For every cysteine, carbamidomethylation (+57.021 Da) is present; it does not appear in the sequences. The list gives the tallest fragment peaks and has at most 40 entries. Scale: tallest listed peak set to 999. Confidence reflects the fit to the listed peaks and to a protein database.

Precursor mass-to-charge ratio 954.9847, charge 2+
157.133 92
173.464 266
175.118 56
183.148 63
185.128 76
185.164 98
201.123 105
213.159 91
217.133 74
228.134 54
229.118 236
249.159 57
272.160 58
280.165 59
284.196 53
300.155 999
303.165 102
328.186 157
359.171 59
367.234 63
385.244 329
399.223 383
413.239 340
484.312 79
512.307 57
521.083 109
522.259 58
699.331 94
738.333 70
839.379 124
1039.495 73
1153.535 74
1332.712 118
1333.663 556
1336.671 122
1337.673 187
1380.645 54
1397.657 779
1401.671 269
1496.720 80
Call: LDAIVPFNSLTSEDM(ox)LK
Conf.: 99%
Runners-up: n/a
Modifications: oxidation on M15; Precursor error: -0.1 ppm; Neutral mass: 1907.955 Da; Order taken from the database: L1-D2, P6-F7, S9-L10, S12-E13, D14-K17
Marked peaks: int(AI-CO) 157.133; int(AI) 185.128; int(IV-CO) 185.164; a2 201.123; int(IV) 213.159; b2 229.118; a3 272.160; int(AIV) 284.196; b3 300.155; int(PFN) 359.171; a4 385.244; int(DAIV) 399.223; b4 413.239; a5 484.312; b5 512.307; y4 522.259; y12++ 699.331; y6 738.333; y7 839.379; y9 1039.495; y10 1153.535; y12-CH4SO 1333.663; y12 1397.657; y13 1496.720

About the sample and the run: Proteins were cut into peptides with trypsin. Instrument: Orbitrap Fusion, HCD.